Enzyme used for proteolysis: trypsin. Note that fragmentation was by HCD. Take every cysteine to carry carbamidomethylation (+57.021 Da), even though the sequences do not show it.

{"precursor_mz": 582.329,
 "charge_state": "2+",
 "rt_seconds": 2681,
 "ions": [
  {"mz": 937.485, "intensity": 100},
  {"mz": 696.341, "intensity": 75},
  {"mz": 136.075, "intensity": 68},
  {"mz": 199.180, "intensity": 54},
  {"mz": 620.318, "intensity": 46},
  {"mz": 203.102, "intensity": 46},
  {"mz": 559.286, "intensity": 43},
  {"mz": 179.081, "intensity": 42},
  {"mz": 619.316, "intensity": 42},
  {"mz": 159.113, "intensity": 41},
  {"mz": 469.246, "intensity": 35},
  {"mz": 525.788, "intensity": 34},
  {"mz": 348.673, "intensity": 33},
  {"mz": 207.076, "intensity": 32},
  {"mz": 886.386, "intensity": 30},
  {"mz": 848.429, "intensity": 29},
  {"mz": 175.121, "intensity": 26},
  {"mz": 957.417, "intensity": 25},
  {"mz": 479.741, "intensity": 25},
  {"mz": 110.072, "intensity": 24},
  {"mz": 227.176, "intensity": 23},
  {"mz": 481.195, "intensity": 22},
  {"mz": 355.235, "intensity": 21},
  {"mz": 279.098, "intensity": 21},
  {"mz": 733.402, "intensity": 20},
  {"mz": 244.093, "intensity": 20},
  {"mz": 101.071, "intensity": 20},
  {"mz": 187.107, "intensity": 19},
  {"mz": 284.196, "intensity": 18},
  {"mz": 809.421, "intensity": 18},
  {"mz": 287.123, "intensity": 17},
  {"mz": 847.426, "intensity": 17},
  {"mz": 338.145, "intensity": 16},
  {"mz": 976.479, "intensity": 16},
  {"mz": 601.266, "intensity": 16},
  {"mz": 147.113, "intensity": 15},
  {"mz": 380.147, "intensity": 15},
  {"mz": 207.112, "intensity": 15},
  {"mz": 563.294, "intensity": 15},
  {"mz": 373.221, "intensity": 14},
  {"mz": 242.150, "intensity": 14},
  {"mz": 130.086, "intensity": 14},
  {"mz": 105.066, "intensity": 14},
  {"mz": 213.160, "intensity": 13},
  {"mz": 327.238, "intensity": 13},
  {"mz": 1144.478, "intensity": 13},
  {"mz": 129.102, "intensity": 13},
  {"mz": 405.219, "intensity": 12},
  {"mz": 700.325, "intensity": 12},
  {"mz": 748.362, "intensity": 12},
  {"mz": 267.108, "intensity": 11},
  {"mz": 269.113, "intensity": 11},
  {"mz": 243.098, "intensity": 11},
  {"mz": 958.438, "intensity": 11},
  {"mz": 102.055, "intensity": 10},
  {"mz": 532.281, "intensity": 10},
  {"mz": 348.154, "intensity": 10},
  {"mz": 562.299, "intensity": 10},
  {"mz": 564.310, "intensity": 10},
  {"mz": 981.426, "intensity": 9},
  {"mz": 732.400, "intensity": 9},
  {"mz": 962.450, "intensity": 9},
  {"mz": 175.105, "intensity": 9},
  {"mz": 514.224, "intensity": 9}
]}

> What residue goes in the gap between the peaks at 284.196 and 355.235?
Here the gap is 71.039, a match for alanine (A) with its residue mass of 71.037.

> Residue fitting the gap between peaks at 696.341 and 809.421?
The difference is 113.080, which corresponds to leucine or isoleucine (L/I), residue mass 113.084.

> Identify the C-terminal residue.
Arginine (R).

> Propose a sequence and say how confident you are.
IIGAIHGEPTR [0.99]

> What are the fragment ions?
175.121 -> y1, 373.221 -> y3, 559.286 -> y5, 696.341 -> y6, 348.673 -> y6++, 809.421 -> y7, 405.219 -> y7++, 937.485 -> y9, 469.246 -> y9++, 525.788 -> y10++, 227.176 -> b2, 284.196 -> b3, 355.235 -> b4, 199.180 -> a2, 327.238 -> a4, 242.150 -> internal IGA, 102.055 -> Imm-E, 110.072 -> Imm-H

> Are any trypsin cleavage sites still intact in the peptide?
No missed sites.

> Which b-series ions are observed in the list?
b2, b3 and b4.